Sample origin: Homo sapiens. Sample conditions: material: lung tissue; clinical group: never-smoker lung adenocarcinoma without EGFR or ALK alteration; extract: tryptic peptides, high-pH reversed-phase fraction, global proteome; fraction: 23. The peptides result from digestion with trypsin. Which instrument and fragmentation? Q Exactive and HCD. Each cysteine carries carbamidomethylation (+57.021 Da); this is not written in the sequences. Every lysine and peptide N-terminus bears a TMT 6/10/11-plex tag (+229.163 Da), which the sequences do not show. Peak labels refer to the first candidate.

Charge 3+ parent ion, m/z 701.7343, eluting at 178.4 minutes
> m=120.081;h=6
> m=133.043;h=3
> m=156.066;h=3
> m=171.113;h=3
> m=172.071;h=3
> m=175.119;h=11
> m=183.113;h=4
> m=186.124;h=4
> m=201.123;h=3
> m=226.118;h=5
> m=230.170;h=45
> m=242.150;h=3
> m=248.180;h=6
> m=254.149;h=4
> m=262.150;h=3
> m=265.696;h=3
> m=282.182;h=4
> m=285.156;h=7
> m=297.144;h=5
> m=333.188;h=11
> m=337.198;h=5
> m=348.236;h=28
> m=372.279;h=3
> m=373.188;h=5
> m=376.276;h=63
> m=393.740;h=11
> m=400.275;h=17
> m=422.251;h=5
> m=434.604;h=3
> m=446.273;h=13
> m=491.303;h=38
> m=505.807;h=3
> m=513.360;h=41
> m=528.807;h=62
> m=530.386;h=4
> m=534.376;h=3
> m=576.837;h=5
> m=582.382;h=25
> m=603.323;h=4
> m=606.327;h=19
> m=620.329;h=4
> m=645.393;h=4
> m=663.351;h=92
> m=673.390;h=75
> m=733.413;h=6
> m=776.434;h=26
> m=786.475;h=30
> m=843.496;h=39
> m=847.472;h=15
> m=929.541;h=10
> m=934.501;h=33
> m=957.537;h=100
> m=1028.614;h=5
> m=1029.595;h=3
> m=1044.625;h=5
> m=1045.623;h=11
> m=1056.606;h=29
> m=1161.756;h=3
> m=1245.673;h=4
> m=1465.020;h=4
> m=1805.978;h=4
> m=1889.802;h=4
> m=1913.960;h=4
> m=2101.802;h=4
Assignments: y1 +K 376.276, y2 +D 491.303, y3 +D 606.327, y4 +G 663.351, y5 +L 776.434, y6 +A 847.472, y7 +S 934.501, b2 +GL 400.275, b3 +L 513.360, b4 +C 673.390, b5 +L 786.475, b6 +G 843.496, b7 +N 957.537, b8 +V 1056.606, a2 372.279, a4 645.393, a7 929.541, a8 1028.614, int(LG) 171.113, int(GN) 172.071, int(IS-H2O) 183.113, int(IS) 201.123, int(ALG) 242.150, int(LGN) 285.156, Imm-C(cam) 133.043, whole tag 230.170
Candidates, best first:
* GLLCLGNVISALGDDK (prob. 0.99)
PTMs: only the fixed ones | Precursor mass error: -0.0 ppm | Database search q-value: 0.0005 | Order taken from the database: G1-L2